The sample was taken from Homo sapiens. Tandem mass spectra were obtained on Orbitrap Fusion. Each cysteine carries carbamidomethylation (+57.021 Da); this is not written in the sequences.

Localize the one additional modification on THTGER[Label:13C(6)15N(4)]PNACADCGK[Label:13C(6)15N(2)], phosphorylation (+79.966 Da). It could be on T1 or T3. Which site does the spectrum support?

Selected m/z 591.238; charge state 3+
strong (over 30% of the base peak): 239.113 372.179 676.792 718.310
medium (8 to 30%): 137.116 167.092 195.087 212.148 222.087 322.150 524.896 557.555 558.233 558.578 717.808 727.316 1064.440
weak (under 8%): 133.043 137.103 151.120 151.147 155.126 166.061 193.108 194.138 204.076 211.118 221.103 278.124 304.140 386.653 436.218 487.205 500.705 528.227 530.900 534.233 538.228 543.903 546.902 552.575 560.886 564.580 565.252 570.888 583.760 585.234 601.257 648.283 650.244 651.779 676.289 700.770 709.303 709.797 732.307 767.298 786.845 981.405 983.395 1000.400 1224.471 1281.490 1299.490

The modification must be on T3, not on T1, to fit b2 at 239.113 and y13++ at 767.298. Modification site T3, peptide THT[Phospho]GER[Label:13C(6)15N(4)]PNACADCGK[Label:13C(6)15N(2)].

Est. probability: 0.99
Identified fragments: 718.310 is y13-H3PO4++, 239.113 is b2, 676.792 is y12++, 372.179 is y3, 558.578 is precursor-H3PO4+++, 557.555 is y14+++, 212.148 is y2, 137.116 is y1-H2O, 322.150 is b3-H3PO4, 585.234 is precursor-H2O+++, 211.118 is a2, 221.103 is b2-H2O, 1000.400 is y9, 155.126 is y1, 651.779 is b12-H3PO4++, 583.760 is y10++, 700.770 is b12++, 487.205 is y4, 767.298 is y13++, 194.138 is y2-H2O, 133.043 is immonium C(cam), 648.283 is y11++, 786.845 is y14-H3PO4++, 386.653 is b6++, 983.395 is b8, 500.705 is y9++